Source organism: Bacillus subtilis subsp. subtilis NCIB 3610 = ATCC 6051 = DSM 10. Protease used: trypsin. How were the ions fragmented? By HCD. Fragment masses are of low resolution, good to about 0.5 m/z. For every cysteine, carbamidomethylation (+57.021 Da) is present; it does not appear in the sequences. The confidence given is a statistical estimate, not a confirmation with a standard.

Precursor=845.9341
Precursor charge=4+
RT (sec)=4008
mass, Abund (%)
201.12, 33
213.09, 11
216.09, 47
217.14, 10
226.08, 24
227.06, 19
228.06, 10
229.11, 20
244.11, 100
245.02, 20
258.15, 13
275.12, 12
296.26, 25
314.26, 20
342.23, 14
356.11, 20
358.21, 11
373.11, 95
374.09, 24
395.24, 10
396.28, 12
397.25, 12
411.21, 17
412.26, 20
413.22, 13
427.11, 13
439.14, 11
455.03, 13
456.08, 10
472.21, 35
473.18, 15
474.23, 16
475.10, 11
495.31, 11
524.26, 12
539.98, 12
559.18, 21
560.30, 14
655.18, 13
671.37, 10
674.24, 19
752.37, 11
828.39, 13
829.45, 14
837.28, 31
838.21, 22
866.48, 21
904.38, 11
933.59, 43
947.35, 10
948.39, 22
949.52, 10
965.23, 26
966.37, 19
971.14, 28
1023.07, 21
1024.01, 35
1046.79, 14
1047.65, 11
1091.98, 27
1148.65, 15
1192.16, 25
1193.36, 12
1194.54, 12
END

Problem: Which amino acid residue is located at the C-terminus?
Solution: Lysine [K].

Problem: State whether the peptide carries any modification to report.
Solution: No modification to report.

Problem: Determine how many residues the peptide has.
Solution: Number of residues: 29.

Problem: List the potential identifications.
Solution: NEEVLSLLTSIHPGIQVIEDDIQYDFHQK 0.99

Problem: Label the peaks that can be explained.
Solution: 244.11 (b(2)+), 373.11 (b(3)+), 216.09 (a(2)+), 472.21 (b(4)+), 837.28 (y(6)+), 1091.98 (y(18)++), 226.08 (b(2)-H2O+), 374.09 (b(3)+ 13C), 948.39 (y(7)-NH3+), 1023.07 (y(17)++), 559.18 (y(4)+), 866.48 (b(16)++ or y(22)+++), 412.26 (y(3)+), 356.11 (b(3)-NH3+), 674.24 (y(5)+), 473.18 (b(4)+ 13C), 1046.79 (y(27)+++), 655.18 (b(6)-NH3+ or y(10)++), 258.15 (y(2)-NH3+), 275.12 (y(2)+), 539.98 (y(8)++), 947.35 (y(7)-H2O+), 949.52 (y(7)-NH3+ 13C)

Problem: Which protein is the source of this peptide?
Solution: Uncharacterized protein YdhJ (ydhJ, O05502), residues 249 to 277.